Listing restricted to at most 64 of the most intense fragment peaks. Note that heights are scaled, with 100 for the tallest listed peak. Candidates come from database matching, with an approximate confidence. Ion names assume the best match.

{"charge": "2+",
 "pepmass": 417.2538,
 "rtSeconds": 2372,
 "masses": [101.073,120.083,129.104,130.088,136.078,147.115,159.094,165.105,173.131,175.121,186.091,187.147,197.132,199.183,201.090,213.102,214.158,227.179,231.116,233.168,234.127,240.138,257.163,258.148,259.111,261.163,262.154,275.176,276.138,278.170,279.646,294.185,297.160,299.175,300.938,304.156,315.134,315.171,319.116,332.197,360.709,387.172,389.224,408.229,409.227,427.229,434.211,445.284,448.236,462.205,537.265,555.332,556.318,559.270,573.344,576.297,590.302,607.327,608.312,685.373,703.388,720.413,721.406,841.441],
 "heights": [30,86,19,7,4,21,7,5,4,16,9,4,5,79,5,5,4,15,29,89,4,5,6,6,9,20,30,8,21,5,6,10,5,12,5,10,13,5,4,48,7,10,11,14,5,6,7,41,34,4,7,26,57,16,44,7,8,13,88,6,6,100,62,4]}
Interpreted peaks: 147.115 is y_1 +K | 275.176 is y_2 +Q | 332.197 is y_3 +G | 445.284 is y_4 +I | 573.344 is y_5 +Q | 720.413 is y_6 +F | 360.709 is y_6^2+ | 261.163 is b_2 +IF | 389.224 is b_3 +Q | 129.104 is y_1-18 | 130.088 is y_1-17 | 257.163 is y_2-18 | 258.148 is y_2-17 | 315.171 is y_3-17 | 556.318 is y_5-17 | 703.388 is y_6-17 | 233.168 is a_2 | 186.091 is internal GQ | 276.138 is internal FQ | 299.175 is internal QIG | 101.073 is immonium Q | 120.083 is immonium F
Candidate peptides:
1. IFQIGQK: 0.99
Modified residues: none | Formula: C39H64N10O10 | Monoisotopic mass: 832.4807 Da | Precursor error: +14.8 ppm | Bonds covered: 6 of 6 | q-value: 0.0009

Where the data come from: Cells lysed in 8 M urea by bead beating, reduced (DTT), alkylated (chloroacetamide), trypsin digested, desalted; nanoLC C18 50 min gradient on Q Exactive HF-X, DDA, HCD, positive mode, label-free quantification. Recorded for this sample: material: bacterial cells; medium: meat simulation medium; time: exponential growth phase. Proteins were cut into peptides with trypsin. Run on Q Exactive HF-X, fragmented with HCD.